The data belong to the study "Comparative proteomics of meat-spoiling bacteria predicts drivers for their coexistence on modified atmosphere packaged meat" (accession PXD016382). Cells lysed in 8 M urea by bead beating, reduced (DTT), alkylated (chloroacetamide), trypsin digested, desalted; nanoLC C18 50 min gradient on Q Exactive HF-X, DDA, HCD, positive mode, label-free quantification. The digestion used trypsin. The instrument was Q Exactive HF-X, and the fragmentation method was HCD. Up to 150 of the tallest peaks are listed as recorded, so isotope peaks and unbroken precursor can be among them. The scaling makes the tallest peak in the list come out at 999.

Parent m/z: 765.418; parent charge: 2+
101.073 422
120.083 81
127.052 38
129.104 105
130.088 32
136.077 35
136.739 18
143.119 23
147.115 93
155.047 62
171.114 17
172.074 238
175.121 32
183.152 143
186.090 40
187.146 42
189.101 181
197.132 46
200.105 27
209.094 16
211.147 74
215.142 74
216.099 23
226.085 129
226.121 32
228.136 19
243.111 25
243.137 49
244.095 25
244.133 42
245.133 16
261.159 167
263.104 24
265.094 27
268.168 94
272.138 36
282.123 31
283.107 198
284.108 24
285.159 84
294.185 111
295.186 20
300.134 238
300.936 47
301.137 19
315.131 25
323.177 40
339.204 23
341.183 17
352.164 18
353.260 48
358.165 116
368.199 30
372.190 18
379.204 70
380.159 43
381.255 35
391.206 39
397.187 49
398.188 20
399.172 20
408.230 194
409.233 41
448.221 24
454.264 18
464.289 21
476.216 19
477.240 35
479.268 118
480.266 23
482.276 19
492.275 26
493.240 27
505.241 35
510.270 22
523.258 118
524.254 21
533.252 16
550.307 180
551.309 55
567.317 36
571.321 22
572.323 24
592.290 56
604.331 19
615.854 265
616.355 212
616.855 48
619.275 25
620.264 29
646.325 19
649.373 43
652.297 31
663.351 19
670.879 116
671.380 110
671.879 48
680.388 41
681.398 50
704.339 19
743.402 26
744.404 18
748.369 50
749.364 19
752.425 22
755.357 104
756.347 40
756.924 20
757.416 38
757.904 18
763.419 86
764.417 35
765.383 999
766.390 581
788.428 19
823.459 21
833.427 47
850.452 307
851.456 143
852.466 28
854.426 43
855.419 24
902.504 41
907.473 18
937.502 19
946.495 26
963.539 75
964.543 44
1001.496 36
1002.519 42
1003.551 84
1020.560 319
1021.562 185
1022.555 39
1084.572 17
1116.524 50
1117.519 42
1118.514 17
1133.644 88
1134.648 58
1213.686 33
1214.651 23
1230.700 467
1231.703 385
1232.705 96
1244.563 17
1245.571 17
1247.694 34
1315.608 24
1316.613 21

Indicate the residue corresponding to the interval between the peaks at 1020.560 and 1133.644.
The gap is 113.084, which matches leucine or isoleucine (L/I), residue mass 113.084.

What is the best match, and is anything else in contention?
1) GNQPLGLSNVAANFK - confident

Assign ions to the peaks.
1230.700 y12 | 101.073 imm(Q) | 1231.703 y12 iso1 | 1020.560 y10 | 850.452 y8 | 615.854 y12++ | 300.134 b3 | 172.074 b2 | 616.355 y12++ iso1 | 283.107 b3-NH3 | 408.230 y3 | 1021.562 y10 iso1 | 550.307 y5 | 851.456 y8 iso1 | 183.152 internal PL-CO | 479.268 y4 | 670.879 y13-H2O++ | 294.185 y2 | 671.380 y13-H2O++ iso1 | 129.104 y1-H2O | 1232.705 y12 iso2 | 268.168 internal PLG | 147.115 y1 | 1133.644 y11 | 763.419 y7 | 285.159 internal NVA | 120.083 imm(F) | 963.539 y9 | 211.147 internal PL | 155.047 b2-NH3 | 1134.648 y11 iso1 | 551.309 y5 iso1 | 397.187 b4 | 671.879 y13-H2O++ iso2 | 616.855 y12++ iso2 | 833.427 y8-NH3 | 964.543 y9 iso1 | 649.373 y6 | 380.159 b4-NH3 | 409.233 y3 iso1 | 680.388 b7 | 186.090 internal AN | 391.206 y3-NH3 | 272.138 a3 | 764.417 y7 iso1 | 381.255 internal PLGL | 226.121 internal QP | 130.088 y1-NH3 | 282.123 b3-H2O | 852.466 y8 iso2 | 243.111 internal NQ | 284.108 b3-NH3 iso1 | 143.119 internal LG-CO | 339.204 internal QPL | 510.270 b5 | 398.188 b4 iso1 | 295.186 y2 iso1 | 482.276 y9++ | 301.137 b3 iso1 | 663.351 b7-NH3 | 372.190 internal GLSN | 171.114 internal LG

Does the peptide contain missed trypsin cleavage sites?
Zero missed sites.

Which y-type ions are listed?
y1, y2, y3, y4, y5, y6, y7, y8, y9, y10, y11 and y12.

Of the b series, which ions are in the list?
b2, b3, b4, b5 and b7.